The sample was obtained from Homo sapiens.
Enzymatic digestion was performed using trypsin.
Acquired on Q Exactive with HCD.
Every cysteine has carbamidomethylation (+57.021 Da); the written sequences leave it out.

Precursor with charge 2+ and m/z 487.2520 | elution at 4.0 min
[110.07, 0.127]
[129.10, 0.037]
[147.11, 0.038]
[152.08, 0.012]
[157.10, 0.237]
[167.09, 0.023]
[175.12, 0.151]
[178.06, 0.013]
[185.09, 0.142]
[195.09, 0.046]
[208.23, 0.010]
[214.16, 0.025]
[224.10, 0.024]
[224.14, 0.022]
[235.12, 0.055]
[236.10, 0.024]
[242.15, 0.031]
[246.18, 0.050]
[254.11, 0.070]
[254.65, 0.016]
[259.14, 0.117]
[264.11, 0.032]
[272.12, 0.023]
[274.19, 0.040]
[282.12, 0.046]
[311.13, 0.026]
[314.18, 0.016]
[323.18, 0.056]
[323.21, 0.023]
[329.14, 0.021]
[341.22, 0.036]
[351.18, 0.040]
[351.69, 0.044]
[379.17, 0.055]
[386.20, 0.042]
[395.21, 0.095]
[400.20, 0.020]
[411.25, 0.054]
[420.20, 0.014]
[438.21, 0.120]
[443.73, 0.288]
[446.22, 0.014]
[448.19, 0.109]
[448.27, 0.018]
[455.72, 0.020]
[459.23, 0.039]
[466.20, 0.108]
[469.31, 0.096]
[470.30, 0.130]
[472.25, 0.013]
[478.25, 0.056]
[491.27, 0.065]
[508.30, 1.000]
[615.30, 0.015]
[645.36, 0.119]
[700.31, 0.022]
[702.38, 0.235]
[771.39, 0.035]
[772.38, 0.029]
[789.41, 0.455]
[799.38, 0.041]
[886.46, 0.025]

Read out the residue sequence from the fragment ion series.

Taking the precursor at m/z 487.2520 with its charge of 2+, we get a neutral mass of 972.489 Da.

y series, read from the C-terminus, starting from water plus a proton (19.018):
y1 175.12: +156.10 = R
y2 274.19: +99.07 = V
y3 411.25: +137.06 = H
y4 508.30: +97.05 = P
y5 645.36: +137.06 = H
y6 702.38: +57.02 = G
y7 789.41: +87.03 = S
y8 886.46: +97.05 = P
Last y -> MH+ (whole peptide): 87.04 = S

Take a proton (1.007) as the start and read the b series from the N-terminus:
b2 185.09: +184.08 = a gap, perhaps P + S
b3 272.12: +87.03 = S
b4 329.14: +57.02 = G
b5 466.20: +137.06 = H
b7 700.31: +234.11 = a gap, perhaps A + Y, or F + S, or H + P
b8 799.38: +99.07 = V
Step from the last b ion to MH+ less water: 156.11 = R

Peptide: SPSGHPHVR | calculated mass: 972.489 Da.

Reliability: 0.99
Fragment assignments: imm. H (110.07), a2 (157.10), internal GH-CO (167.09), y1 (175.12), b2 (185.09), internal GH (195.09), internal HP (235.12), b3-H2O (254.11), y4++ (254.65), internal SGH-H2O (264.11), b3 (272.12), y2 (274.19), internal SGH (282.12), b4-H2O (311.13), y5++ (323.18), b4 (329.14), y6++ (351.69), internal PSGH (379.17), y7-H2O++ (386.20), y7++ (395.21), b8++ (400.20), y3 (411.25), a5 (438.21), y8++ (443.73), b5-H2O (448.19), b5 (466.20), parent-H2O++ (478.25), y4-NH3 (491.27), y4 (508.30), y5 (645.36), b7 (700.31), y6 (702.38), y7-H2O (771.39), y7-NH3 (772.38), y7 (789.41), b8 (799.38), y8 (886.46)